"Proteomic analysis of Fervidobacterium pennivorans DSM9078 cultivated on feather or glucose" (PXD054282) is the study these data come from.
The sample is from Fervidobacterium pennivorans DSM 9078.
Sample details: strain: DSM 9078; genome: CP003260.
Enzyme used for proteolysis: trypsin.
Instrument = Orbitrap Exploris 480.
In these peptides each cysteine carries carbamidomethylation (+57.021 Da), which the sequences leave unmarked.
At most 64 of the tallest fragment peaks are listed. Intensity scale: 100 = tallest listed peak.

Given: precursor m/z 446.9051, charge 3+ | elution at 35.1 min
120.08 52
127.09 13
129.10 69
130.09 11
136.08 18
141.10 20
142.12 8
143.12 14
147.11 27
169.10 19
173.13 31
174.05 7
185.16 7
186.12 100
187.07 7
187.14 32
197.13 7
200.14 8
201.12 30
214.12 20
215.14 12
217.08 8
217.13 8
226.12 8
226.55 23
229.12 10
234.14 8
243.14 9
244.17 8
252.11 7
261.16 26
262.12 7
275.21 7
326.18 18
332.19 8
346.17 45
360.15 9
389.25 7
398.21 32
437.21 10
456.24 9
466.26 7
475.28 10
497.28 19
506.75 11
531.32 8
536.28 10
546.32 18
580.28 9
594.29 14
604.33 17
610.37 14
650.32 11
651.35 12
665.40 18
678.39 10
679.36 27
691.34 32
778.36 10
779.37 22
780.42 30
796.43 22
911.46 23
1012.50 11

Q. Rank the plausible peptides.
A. NVLTDGEIVHNK (confidence 99%)

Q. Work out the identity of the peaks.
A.
ion	m/z
y1-H2O	129.10
y1-NH3	130.09
y1	147.11
a2	186.12
b2	214.12
y2-H2O	243.14
y2	261.16
y3	398.21
y8^2	456.24
y4	497.28
y9^2	506.75
y5	610.37
y7	796.43
y8	911.46
y9	1012.50

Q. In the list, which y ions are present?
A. y1, y2, y3, y4, y5, y7, y8 and y9.

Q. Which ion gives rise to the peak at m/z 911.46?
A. The annotation at m/z 911.46 is y8, which stands for the last 8 residues (DGEIVHNK), charge 1+.

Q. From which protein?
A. (E)-4-hydroxy-3-methyl-but-2-enyl pyrophosphate reductase (Ferpe_1885, H9UEJ1), residues 31 to 42.